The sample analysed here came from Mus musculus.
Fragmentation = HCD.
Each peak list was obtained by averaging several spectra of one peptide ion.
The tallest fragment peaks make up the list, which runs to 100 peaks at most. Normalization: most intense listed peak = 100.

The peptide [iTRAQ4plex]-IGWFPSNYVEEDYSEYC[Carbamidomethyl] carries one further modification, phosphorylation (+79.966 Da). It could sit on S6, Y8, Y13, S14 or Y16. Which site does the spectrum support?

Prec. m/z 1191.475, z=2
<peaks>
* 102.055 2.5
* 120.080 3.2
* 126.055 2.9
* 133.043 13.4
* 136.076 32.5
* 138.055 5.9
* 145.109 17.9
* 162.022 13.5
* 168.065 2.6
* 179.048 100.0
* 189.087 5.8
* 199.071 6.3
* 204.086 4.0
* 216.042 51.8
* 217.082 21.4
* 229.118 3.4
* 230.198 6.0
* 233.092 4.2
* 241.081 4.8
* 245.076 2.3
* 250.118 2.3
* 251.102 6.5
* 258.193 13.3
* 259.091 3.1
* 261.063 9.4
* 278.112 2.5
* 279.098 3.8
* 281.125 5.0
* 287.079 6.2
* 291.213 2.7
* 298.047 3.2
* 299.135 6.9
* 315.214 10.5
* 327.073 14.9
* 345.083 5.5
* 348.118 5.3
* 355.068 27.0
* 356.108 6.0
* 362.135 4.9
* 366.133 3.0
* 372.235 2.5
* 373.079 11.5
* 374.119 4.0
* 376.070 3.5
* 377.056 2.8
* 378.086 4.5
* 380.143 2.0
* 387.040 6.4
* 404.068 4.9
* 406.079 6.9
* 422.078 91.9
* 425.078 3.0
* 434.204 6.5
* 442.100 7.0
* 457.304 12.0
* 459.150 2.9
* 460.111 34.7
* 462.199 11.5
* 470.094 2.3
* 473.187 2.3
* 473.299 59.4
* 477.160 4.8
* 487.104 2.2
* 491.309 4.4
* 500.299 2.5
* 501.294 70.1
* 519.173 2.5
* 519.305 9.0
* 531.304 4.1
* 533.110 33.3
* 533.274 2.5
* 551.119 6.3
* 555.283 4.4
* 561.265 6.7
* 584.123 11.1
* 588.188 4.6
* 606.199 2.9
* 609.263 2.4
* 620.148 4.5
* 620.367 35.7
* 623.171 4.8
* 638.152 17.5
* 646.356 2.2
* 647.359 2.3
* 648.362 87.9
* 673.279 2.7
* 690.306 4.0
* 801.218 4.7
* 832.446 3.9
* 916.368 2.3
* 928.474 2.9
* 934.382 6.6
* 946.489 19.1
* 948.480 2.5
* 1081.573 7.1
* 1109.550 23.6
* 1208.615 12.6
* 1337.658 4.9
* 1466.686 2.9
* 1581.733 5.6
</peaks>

Looking at y2 at 422.078 and y3 at 551.119, the match is with Y16, not with S14. Ion evidence (y2 at 422.078, y3 at 551.119 and y4 at 638.152) fits Y16, not Y13. y2 at 422.078, y4 at 638.152 and b8 at 1109.550 can be matched with the modification on Y16, but not with it on Y8. So it is Y16: [iTRAQ4plex]-IGWFPSNYVEEDYSEY[Phospho]C[Carbamidomethyl].

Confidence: 0.99
Interpreted peaks:
102.055 imm(E)
120.080 imm(F)
133.043 imm(C(cam))
136.076 imm(Y)
145.109 whole tag
179.048 y1
189.087 SE-CO internal
199.071 SE-H2O internal
216.042 imm(Y(ph))
217.082 SE internal
229.118 VE internal
230.198 a1
233.092 YS-H2O internal
241.081 EE-H2O internal
245.076 ED internal
250.118 NY-CO internal
251.102 YS internal
258.193 b1
259.091 EE internal
278.112 NY internal
279.098 DY internal
281.125 PSN-H2O internal
299.135 PSN internal
315.214 b2
345.083 EY[Phospho]-CO internal
348.118 DYS-H2O internal
355.068 EY[Phospho]-H2O internal
356.108 EED-H2O internal
362.135 YSE-H2O internal
366.133 DYS internal
373.079 EY[Phospho] internal
374.119 EED internal
380.143 YSE internal
404.068 y2-H2O
422.078 y2
442.100 SEY[Phospho]-H2O internal
460.111 SEY[Phospho] internal
462.199 PSNY internal
473.187 VEED internal
473.299 a3
501.294 b3
533.110 y3-H2O
551.119 y3
561.265 PSNYV internal
620.148 y4-H2O
620.367 a4
623.171 YSEY[Phospho] internal
638.152 y4
648.362 b4
690.306 PSNYVE internal
801.218 y5
832.446 b6
928.474 b7-H2O
946.489 b7
1109.550 b8
1208.615 b9
1337.658 b10
1581.733 b12